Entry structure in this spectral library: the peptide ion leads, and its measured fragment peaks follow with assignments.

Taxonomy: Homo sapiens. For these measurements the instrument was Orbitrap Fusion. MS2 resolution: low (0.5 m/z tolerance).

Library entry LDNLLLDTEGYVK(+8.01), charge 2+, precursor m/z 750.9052
136.1	999	Imm-Y
137.1	306	?
155.0	269	y(1)
175.1	117	?
183.1	142	?
185.1	265	?
199.1	155	?
200.1	230	?
201.1	255	a(2)
212.1	117	?
221.1	113	?
227.2	121	?
228.1	165	?
229.1	360	b(2)
230.1	282	?
233.1	401	?
254.1	237	y(2)
283.1	557	?
288.2	506	?
297.1	117	?
311.1	174	?
330.2	115	?
341.2	198	?
343.1	823	b(3)
344.1	188	?
368.3	122	?
411.2	297	?
412.1	122	?
417.3	109	y(3)
428.2	305	a(4)
429.2	115	?
437.3	124	?
438.2	799	b(4)-H2O
439.1	252	b(4)-H2O 13C
456.3	309	b(4)
474.3	339	y(4)
500.3	187	?
522.3	130	?
523.1	109	?
524.3	215	?
538.2	112	?
539.3	215	?
548.2	110	?
566.1	133	?
587.2	119	?
652.3	237	?
679.4	155	?
700.2	178	?
704.3	306	y(6)
715.4	113	?
763.3	126	?
799.4	264	?
819.4	394	y(7)
820.4	157	y(7) 13C
846.3	145	?
932.4	719	y(8)
933.4	317	y(8) 13C
962.5	262	?
975.5	119	?
1045.5	639	y(9)
1046.5	316	y(9) 13C
1063.5	271	?
1195.5	137	?
1196.5	114	?
Estimated confidence: firm, 99%